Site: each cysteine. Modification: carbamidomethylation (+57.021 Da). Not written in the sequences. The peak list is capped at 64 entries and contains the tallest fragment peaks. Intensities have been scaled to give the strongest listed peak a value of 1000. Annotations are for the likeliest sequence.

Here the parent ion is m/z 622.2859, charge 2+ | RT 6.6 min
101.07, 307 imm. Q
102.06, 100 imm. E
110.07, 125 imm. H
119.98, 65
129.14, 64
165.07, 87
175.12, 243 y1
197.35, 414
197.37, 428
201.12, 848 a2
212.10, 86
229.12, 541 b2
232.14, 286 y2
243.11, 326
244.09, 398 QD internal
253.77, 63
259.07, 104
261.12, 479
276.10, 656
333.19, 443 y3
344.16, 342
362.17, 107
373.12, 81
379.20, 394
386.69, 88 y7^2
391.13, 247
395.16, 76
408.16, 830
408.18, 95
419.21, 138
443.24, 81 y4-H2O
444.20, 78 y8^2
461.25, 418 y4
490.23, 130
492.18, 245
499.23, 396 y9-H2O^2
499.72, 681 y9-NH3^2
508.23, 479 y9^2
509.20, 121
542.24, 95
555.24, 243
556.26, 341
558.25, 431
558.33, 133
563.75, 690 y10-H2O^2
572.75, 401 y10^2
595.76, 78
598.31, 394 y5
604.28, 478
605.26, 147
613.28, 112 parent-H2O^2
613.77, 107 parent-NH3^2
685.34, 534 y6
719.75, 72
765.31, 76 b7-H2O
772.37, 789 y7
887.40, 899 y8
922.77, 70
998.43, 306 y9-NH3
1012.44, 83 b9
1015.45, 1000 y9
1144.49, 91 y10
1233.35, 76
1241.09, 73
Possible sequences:
1. VEQDSSHQTGR | 99%
PTMs: none
Calculated mass: 1242.5589 Da
Mass error: -1.3 ppm
Intensity explained: 58%
Protein match: Cornulin (CRNN, Q9UBG3)
Residues the ladder does not order: none

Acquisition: Sampled organism(s): Homo sapiens. Experimental condition: material: saliva; clinical group: healthy; fraction: 5. Peptide fragmentation: HCD.